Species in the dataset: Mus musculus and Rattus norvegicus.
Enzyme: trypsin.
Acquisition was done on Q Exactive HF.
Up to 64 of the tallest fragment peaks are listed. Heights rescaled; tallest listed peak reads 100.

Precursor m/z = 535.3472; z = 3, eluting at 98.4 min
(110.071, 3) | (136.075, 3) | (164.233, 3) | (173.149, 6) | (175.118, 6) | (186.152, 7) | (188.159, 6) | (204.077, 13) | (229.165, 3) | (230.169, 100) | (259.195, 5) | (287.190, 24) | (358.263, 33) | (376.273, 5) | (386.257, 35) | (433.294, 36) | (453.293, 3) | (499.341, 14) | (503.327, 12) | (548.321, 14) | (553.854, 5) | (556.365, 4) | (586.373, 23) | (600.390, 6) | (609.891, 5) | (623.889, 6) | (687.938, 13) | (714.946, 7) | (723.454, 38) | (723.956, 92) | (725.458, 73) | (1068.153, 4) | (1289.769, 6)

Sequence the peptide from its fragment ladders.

Neutral mass 1603.020 Da (precursor m/z 535.3472, 3+).

y ions in order from the C-terminus, measured from water plus a proton (19.018):
y1 376.273: +357.255 = K(+229.16)
y2 433.294: +57.021 = G
y3 548.321: +115.027 = D
Last y -> MH+ (whole peptide): 1055.71 = residues not identified by this step

Start at 1.007 (a proton) and follow the b series from the N-terminus:
b1 287.190: +286.183 = G with the terminal +229.16
b2 386.257: +99.067 = V
b3 499.341: +113.084 = L/I
b4 600.390: +101.049 = T

From b 600.390, y 548.321 and the neutral mass: 456.32 = a gap, perhaps K(+229.16) + V

The steps fix [TMT6plex]-GVLT[gap 456.32]DGK[TMT6plex], where a mass stands for residues that they leave open. L stands for leucine or isoleucine, which have the same mass.

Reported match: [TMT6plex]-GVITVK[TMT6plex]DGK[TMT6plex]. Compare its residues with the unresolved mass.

VK[TMT6plex] weighs 456.326, for the gap of 456.32.
Calculated mass 1603.028 Da; observed 1603.020 Da.

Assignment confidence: confident, 99%
Fragment matches: {"230.169": "tag ion", "259.195": "a(1)", "287.190": "b(1)", "358.263": "a(2)", "376.273": "y(1)", "386.257": "b(2)", "433.294": "y(2)", "453.293": "y(4)²⁺", "499.341": "b(3)", "548.321": "y(3)", "586.373": "b(7)²⁺", "600.390": "b(4)", "609.891": "y(7)²⁺"}